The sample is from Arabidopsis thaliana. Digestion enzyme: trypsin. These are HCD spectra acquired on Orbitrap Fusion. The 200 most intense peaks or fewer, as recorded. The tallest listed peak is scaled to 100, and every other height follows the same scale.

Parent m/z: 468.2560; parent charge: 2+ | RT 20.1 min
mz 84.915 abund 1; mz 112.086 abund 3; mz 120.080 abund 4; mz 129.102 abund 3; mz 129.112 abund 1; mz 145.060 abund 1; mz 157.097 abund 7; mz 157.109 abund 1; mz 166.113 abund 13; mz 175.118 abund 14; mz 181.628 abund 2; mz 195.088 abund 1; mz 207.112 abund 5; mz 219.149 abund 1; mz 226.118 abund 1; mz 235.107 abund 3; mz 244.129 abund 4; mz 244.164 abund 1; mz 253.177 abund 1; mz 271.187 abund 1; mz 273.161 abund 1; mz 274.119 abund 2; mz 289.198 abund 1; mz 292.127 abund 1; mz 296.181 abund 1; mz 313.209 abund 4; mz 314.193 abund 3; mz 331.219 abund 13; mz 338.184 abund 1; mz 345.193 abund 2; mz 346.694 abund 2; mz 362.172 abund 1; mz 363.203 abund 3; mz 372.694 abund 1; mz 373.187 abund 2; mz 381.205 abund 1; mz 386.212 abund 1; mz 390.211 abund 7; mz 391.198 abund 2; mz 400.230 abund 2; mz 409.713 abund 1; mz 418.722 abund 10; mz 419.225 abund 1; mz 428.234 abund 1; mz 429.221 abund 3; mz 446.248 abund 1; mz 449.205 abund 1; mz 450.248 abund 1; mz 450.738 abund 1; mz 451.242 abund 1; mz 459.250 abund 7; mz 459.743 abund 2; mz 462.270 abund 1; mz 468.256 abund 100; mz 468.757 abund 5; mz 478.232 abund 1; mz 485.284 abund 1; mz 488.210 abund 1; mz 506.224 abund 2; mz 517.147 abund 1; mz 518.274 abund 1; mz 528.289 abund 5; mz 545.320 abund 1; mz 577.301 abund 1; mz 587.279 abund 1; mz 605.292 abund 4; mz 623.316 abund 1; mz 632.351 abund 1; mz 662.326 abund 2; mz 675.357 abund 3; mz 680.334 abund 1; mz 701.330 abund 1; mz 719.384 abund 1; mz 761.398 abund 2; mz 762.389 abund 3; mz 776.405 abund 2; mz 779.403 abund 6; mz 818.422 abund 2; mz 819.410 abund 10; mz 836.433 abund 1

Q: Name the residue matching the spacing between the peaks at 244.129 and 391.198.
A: gap=147.069; residue=phenylalanine (F); residue mass=147.068

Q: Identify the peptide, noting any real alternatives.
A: VGSFVDRR
Match probability: 99%

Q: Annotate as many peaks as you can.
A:
- 112.086: imm R-NH3
- 120.080: imm F
- 129.102: a2
- 129.112: imm R
- 145.060: GS internal
- 157.097: b2
- 157.109: y1-H2O
- 175.118: y1
- 207.112: SF-CO internal
- 226.118: b3-H2O
- 235.107: SF internal
- 244.129: b3
- 273.161: y4^2
- 274.119: GSF-H2O internal
- 292.127: GSF internal
- 313.209: y2-H2O
- 314.193: y2-NH3
- 331.219: y2
- 338.184: y5-NH3^2
- 346.694: y5^2
- 362.172: FVD internal
- 363.203: a4
- 373.187: b4-H2O
- 381.205: b7^2
- 390.211: y6^2
- 391.198: b4
- 409.713: y7-H2O^2
- 418.722: y7^2
- 419.225: y7^2 iso1
- 428.234: y3-H2O
- 429.221: y3-NH3
- 446.248: y3
- 449.205: SFVD internal
- 459.250: parent-H2O^2
- 459.743: parent-NH3^2
- 468.256: parent^2
- 468.757: parent^2 iso1
- 518.274: FVDR internal
- 528.289: y4-NH3
- 545.320: y4
- 577.301: a6
- 587.279: b6-H2O
- 605.292: b6
- 675.357: y5-NH3
- 761.398: b7
- 762.389: y6-NH3
- 818.422: y7-H2O
- 819.410: y7-NH3
- 836.433: y7

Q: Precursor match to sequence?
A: Theoretical m/z 468.2565; mass error -1.1 ppm.